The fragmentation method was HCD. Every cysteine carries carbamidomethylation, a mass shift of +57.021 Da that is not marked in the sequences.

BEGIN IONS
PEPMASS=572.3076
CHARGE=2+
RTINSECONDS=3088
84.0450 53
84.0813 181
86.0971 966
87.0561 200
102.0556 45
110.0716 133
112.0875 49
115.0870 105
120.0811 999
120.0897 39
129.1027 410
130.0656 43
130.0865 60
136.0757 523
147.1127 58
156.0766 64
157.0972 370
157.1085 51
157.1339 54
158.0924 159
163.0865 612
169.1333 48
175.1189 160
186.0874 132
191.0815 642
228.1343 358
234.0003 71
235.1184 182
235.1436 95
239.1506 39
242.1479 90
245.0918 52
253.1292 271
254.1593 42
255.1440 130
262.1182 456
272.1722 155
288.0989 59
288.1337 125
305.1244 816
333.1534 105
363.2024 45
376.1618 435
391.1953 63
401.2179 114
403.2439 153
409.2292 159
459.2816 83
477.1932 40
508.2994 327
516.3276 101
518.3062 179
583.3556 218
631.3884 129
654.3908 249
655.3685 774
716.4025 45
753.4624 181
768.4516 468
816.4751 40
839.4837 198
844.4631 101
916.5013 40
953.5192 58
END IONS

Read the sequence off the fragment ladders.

The neutral mass calculated from the precursor m/z 572.3076 and charge 2+ is 1142.601 Da.

y series, C-terminal end first, starting from the mass of water plus a proton (19.018):
y1 156.0766: +137.0588 = H
y2 253.1292: +97.0526 = P
y3 409.2292: +156.1000 = R
y4 508.2994: +99.0702 = V
y5 655.3685: +147.0691 = F
y6 768.4516: +113.0831 = L/I
y7 839.4837: +71.0321 = A
Intact peptide (MH+) less the final y ion: 304.12 = a gap, not read here

Here is the b series, read from the N-terminus and starting from a proton (1.007):
b1 191.0815: +190.0742 = F with the terminal +43.01
b2 305.1244: +114.0429 = N
b3 376.1618: +71.0374 = A

The peptide (+43.01)-FNALFVRPH is the match, with a theoretical mass of 1142.599 Da. The ladders do not distinguish L from I.

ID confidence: 0.99
Marked peaks:
ion	m/z
imm L/I	86.10
imm N	87.06
imm H	110.07
imm R-NH3	112.09
imm F	120.08
y1	156.08
int(NA-CO)	158.09
a1	163.09
int(NA)	186.09
b1	191.08
y2-H2O	235.12
y2	253.13
int(RP)	254.16
b2-NH3	288.10
b2	305.12
b3	376.16
int(FVR)	403.24
y3	409.23
y4	508.30
int(LFVR)	516.33
y5	655.37
y6	768.45
y7	839.48